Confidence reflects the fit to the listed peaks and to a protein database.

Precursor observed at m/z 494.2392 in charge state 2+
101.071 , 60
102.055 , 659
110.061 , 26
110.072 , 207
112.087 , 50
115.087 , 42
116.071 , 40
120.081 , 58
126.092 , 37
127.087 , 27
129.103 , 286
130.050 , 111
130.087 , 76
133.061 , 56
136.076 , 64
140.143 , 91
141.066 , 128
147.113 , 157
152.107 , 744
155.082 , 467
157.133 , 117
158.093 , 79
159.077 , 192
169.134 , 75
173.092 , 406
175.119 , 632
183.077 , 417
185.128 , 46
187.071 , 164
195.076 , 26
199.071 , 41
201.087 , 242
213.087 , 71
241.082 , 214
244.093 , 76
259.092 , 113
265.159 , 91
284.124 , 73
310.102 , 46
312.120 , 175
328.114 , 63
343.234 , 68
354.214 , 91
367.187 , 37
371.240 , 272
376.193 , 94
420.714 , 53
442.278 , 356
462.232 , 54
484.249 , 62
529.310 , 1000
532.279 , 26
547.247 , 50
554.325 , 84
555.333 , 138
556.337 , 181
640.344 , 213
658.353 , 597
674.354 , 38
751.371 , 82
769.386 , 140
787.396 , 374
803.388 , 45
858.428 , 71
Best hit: EAEESAK(cr)R
Probability correct: 0.99
Modifications: crotonylation on K7; Chemical formula: C40H66N12O17; Calculated monoisotopic mass: 986.4669 Da; Error: -3.1 ppm; Matched intensity: 60%; Bond coverage: 7 of 7; Source protein: Translation initiation factor IF-2 (infB, P0A706); Organism: Escherichia coli; Precursor neutral mass: 986.464 Da; Stretches of unproven order: none
Assigned peaks:
ion	m/z
a1	102.055
imm R-NH3	112.087
internal-SA-H2O	141.066
y1-NH3	158.093
internal-SA	159.077
a2	173.092
y1	175.119
b2-H2O	183.077
b2	201.087
internal-EE-H2O	241.082
internal-EE	259.092
y4 2+	265.159
b3-H2O	312.120
y2-NH3	354.214
y2	371.240
y7-H2O 2+	420.714
y3	442.278
y4	529.310
y5-H2O	640.344
y5	658.353
y6-H2O	769.386
y6	787.396
y7	858.428

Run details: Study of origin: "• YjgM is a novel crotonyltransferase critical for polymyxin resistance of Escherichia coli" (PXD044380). The biological source of the sample is Escherichia coli. Sample conditions: material: whole-cell protein; genotype: wild type; extract: crotonyl-lysine peptide enrichment. Proteins were digested with trypsin. Mass spectrometer: Q Exactive. Fragmentation method: HCD.